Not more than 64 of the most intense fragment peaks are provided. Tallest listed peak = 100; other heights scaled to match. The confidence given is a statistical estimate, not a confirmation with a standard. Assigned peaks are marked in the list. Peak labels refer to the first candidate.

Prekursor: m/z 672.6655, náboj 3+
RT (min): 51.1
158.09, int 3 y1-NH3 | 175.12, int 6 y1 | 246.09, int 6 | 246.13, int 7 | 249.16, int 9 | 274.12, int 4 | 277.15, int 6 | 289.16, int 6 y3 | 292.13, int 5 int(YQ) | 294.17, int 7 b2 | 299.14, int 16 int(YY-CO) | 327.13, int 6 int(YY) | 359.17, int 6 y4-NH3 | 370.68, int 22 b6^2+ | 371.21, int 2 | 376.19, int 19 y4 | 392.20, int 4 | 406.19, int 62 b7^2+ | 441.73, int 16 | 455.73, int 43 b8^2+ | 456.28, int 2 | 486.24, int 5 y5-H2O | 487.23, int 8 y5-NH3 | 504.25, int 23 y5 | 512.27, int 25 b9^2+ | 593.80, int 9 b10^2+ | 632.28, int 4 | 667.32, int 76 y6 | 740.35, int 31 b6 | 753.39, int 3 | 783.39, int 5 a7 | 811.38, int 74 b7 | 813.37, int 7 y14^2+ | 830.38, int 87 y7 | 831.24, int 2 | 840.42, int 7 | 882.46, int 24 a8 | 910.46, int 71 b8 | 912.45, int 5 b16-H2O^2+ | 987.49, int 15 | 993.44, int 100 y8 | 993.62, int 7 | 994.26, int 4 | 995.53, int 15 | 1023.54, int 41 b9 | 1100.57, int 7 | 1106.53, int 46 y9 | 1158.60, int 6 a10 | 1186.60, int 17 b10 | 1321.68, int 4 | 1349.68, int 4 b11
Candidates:
* HRPSFDAVLYYYQSGGR, probability 99%
Precursor error: +4.8 ppm; Species: Mus musculus; Neutral mass: 2014.975 Da

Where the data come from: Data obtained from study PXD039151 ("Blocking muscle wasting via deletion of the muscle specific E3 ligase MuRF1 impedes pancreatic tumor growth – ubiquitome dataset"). Organism(s): Mus musculus. Sample details: material: tibialis anterior muscle (pooled); extract: diGly (K-ε-GG) ubiquitin remnant peptide enrichment. Protein digestion was performed with trypsin. Precursors were fragmented using HCD; instrument: Orbitrap Fusion Lumos.